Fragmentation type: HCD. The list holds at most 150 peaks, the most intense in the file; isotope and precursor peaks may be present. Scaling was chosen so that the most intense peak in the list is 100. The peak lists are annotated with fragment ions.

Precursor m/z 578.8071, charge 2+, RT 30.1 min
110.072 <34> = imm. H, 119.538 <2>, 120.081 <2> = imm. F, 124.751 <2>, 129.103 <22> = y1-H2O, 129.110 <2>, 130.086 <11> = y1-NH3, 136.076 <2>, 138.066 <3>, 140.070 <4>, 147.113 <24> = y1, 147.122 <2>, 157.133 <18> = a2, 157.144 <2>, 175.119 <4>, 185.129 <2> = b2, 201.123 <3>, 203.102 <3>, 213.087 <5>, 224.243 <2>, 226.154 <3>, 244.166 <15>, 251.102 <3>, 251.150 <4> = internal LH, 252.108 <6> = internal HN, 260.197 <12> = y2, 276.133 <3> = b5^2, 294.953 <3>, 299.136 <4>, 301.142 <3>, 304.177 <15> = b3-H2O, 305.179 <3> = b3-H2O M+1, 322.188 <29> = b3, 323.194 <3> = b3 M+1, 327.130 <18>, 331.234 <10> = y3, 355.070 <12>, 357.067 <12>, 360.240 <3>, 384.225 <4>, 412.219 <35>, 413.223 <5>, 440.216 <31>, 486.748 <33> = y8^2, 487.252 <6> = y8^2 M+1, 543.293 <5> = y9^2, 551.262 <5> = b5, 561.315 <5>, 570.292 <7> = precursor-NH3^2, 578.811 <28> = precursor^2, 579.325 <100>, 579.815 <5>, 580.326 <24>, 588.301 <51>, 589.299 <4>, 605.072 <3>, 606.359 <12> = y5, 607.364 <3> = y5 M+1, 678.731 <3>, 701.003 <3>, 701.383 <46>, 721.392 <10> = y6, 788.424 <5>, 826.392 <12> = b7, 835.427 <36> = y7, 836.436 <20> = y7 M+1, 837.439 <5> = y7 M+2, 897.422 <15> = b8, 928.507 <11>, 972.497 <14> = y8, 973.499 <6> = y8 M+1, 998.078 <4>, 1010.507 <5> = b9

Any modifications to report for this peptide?
No, nothing to report.

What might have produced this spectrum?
{"ALHNDFQALK": "high"}

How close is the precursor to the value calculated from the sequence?
The error is -3.5 ppm relative to the theoretical m/z of 578.8091.

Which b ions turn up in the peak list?
b2, b3, b5, b7, b8 and b9.

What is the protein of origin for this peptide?
Apoptosis-enhancing nuclease (AEN, Q8WTP8), residues 194 to 203.

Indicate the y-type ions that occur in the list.
y1, y2, y3, y5, y6, y7, y8 and y9.